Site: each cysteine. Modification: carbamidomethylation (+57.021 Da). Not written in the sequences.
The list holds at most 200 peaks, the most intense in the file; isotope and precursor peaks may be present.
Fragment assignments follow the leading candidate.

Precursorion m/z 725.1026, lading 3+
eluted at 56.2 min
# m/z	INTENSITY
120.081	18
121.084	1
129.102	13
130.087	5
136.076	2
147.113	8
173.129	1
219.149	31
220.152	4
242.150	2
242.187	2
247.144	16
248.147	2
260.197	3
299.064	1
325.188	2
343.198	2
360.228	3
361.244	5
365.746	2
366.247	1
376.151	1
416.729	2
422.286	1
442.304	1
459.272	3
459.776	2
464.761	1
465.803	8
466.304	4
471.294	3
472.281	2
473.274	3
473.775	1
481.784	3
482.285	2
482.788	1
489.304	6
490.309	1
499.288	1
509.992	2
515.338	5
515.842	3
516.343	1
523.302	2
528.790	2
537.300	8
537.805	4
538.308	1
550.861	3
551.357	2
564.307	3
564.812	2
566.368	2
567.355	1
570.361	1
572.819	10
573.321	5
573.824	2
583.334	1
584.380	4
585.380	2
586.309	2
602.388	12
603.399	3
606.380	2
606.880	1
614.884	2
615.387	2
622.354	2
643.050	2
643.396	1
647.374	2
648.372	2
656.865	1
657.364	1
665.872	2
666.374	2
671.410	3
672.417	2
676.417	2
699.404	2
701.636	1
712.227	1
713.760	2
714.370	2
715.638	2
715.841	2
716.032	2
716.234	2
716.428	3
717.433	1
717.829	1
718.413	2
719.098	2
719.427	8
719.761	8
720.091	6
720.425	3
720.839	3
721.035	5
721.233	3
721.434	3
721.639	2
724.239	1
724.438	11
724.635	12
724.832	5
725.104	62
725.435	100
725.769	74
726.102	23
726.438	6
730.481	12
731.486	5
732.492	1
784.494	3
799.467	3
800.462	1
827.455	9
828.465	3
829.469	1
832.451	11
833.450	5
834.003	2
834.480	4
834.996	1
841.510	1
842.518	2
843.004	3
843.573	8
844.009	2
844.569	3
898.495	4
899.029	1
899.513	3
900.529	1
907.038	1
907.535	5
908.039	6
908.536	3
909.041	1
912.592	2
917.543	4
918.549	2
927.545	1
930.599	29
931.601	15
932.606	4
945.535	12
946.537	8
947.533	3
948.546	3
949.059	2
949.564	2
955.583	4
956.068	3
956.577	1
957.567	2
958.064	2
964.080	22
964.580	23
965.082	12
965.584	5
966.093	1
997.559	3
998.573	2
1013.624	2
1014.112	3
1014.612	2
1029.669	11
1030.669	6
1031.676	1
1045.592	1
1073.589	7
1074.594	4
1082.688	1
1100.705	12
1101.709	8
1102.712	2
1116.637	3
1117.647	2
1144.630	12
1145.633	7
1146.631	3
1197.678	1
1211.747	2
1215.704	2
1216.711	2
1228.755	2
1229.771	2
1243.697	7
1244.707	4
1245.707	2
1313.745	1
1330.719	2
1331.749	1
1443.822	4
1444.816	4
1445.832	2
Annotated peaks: 147.113 = y1; 260.197 = y2; 361.244 = y3; 489.304 = y4; 602.388 = y5; 730.481 = y6; 365.746 = y6++; 843.573 = y7; 422.286 = y7++; 930.599 = y8; 465.803 = y8++; 1029.669 = y9; 515.338 = y9++; 1100.705 = y10; 550.861 = y10++; 1228.755 = y11; 614.884 = y11++; 907.535 = y16++; 964.080 = y17++; 1013.624 = y18++; 247.144 = b2; 360.228 = b3; 647.374 = b5; 718.413 = b6; 832.451 = b7; 416.729 = b7++; 945.535 = b8; 473.274 = b8++; 1073.589 = b9; 537.300 = b9++; 1144.630 = b10; 572.819 = b10++; 1243.697 = b11; 622.354 = b11++; 1330.719 = b12; 665.872 = b12++; 1443.822 = b13; 843.004 = b15++; 907.038 = b16++; 129.102 = y1-H2O; 130.087 = y1-NH3; 242.187 = y2-H2O; 471.294 = y4-H2O; 472.281 = y4-NH3; 584.380 = y5-H2O; 912.592 = y8-H2O; 1082.688 = y10-H2O; 1211.747 = y11-NH3; 606.380 = y11-NH3++; 899.029 = y16-NH3++; 464.761 = b8-NH3++; 528.790 = b9-NH3++; 564.307 = b10-NH3++; 656.865 = b12-H2O++; 834.003 = b15-H2O++; 834.480 = b15-NH3++; 948.546 = b17-H2O++; 219.149 = a2; 917.543 = a8; 1045.592 = a9; 1116.637 = a10; 1215.704 = a11; 719.098 = prec-H2O+++; 719.427 = prec-NH3+++; 725.104 = prec+++; 242.150 = int IQ; 325.188 = int IQT-H2O; 343.198 = int IQT; 442.304 = int SLKI; 120.081 = immonium F; 121.084 = immonium F iso1; 220.152 = a2 iso1; 248.147 = b2 iso1; 366.247 = y6++ iso1; 466.304 = y8++ iso1; 473.775 = b8++ iso1; 490.309 = y4 iso1; 515.842 = y9++ iso1; 516.343 = y9++ iso2; 537.805 = b9++ iso1; 538.308 = b9++ iso2; 564.812 = b10-NH3++ iso1; 573.321 = b10++ iso1; 573.824 = b10++ iso2; 585.380 = y5-H2O iso1; 606.880 = y11-NH3++ iso1; 615.387 = y11++ iso1; 657.364 = b12-H2O++ iso1; 666.374 = b12++ iso1; 719.761 = prec-NH3+++ iso1; 720.091 = prec-NH3+++ iso2; 720.425 = prec-NH3+++ iso3; 725.435 = prec+++ iso1; 725.769 = prec+++ iso2; 726.102 = prec+++ iso3; 731.486 = y6 iso1; 732.492 = y6 iso2; 833.450 = b7 iso1; 844.569 = y7 iso1; 908.039 = y16++ iso1; 908.536 = y16++ iso2; 909.041 = y16++ iso3; 918.549 = a8 iso1; 931.601 = y8 iso1; 932.606 = y8 iso2; 946.537 = b8 iso1; 947.533 = b8 iso2; 964.580 = y17++ iso1; 965.082 = y17++ iso2; 965.584 = y17++ iso3; 1030.669 = y9 iso1; 1031.676 = y9 iso2; 1074.594 = b9 iso1; 1101.709 = y10 iso1; 1102.712 = y10 iso2; 1117.647 = a10 iso1; 1145.633 = b10 iso1; 1146.631 = b10 iso2; 1216.711 = a11 iso1; 1244.707 = b11 iso1; 1245.707 = b11 iso2; 1444.816 = b13 iso1; 1445.832 = b13 iso2
First choice: FVLMRANIQAVSLKIQTLK
Estimated confidence: confident, 99%
Elemental formula: C99H173N27O25S | Source protein: Charged multivesicular body protein 2a (CHMP2A, O43633) | Position in protein: 76-94 | Neutral mass: 2172.286 Da | Stretches of unproven order: M4-R5

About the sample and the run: The sample was prepared from Homo sapiens. The peptides result from digestion with trypsin. These are HCD spectra.